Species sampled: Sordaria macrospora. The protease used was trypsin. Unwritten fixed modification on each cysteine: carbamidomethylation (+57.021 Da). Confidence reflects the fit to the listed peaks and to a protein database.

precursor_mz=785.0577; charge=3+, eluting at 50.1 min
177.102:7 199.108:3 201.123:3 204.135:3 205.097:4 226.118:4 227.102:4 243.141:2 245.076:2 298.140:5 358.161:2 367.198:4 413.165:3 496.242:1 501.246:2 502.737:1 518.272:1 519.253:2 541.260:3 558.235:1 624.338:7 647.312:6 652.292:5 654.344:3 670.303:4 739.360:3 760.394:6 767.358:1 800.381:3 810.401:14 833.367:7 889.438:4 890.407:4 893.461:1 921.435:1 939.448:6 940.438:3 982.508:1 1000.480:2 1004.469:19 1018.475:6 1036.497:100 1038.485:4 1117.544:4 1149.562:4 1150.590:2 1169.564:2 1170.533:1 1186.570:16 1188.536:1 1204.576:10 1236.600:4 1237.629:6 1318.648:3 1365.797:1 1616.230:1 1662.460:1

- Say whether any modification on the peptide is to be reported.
  No, nothing to report.

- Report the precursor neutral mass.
  A neutral mass of 2352.151 Da follows from (m/z − 1.00728) × 3.

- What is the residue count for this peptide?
  21 residues long.

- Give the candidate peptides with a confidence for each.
  GFNKAELEDLSLPEADKEYGK, probability 99%

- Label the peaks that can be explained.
  1036.50 (y(9)), 1004.47 (b(9)), 1186.57 (b(11)-H2O), 810.40 (y(7)), 1204.58 (b(11)), 177.10 (a(2)), 624.34 (y(5)), 1018.48 (y(9)-H2O), 647.31 (b(6)), 939.45 (y(8)), 760.39 (b(7)), 298.14 (PEA internal), 1117.54 (b(10)), 1236.60 (y(11)), 670.30 (PEADKE internal), 889.44 (b(8)), 1149.56 (y(10)), 367.20 (y(3)), 227.10 (PE internal), 205.10 (b(2)), 199.11 (PE-CO internal), 739.36 (y(6)), 413.17 (PEAD internal), 201.12 (LS internal), 541.26 (PEADK internal), 204.14 (y(2)), 358.16 (LED internal), 501.25 (b(5)-NH3), 245.08 (ED internal), 496.24 (y(4)), 518.27 (b(5)), 921.44 (y(8)-H2O), 502.74 (b(9)++)

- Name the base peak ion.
  m/z 1036.497 is due to y(9), that is, the last 9 residues (PEADKEYGK), charge 1+.

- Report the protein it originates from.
  Carboxypeptidase (SMACR_01911, A0A8S8ZX07), residues 492 to 512.

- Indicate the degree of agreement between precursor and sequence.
  Using the theoretical m/z of 785.0568, one obtains an error of +1.2 ppm.